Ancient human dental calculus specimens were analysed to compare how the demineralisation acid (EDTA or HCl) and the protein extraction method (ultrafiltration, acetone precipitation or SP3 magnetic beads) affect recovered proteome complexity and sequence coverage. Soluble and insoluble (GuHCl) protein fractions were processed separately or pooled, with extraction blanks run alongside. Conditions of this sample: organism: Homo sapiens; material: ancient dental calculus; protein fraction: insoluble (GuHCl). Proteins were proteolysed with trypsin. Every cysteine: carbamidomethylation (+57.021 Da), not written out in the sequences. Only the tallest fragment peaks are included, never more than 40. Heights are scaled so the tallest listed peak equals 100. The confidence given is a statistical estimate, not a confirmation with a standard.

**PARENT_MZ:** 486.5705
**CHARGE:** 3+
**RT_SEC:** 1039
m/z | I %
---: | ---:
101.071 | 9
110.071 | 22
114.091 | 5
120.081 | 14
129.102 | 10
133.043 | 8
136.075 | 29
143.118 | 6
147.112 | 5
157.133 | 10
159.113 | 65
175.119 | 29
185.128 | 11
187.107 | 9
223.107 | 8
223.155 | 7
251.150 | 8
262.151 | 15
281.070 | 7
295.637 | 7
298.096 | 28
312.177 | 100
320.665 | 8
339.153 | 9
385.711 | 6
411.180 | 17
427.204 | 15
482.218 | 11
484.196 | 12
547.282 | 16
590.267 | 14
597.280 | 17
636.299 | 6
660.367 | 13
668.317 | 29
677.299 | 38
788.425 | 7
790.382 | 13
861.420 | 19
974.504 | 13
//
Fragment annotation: 175.119 y1 +R, 312.177 y2 +H, 427.204 y3 +D, 590.267 y4 +Y, 295.637 y4^2, 677.299 y5 +S, 339.153 y5^2, 790.382 y6 +L, 861.420 y7 +A, 974.504 y8 +L, 636.299 y10^2 +CH, 187.107 b2 +SV, 484.196 b4 +CH, 597.280 b5 +L, 668.317 b6 +A, 547.282 y9-H2O^2, 159.113 a2, 157.133 int(LA-CO), 185.128 int(LA), 223.155 int(HL-CO), 251.150 int(HL), 298.096 int(CH), 411.180 int(CHL), 482.218 int(CHLA), 110.071 imm. H, 133.043 imm. C(cam), 136.075 imm. Y
What it could be:
- SVCHLALSYDHR | 0.99
Molecular formula: C62H96N20O19S | Error: +1.1 ppm | Neutral mass: 1456.690 Da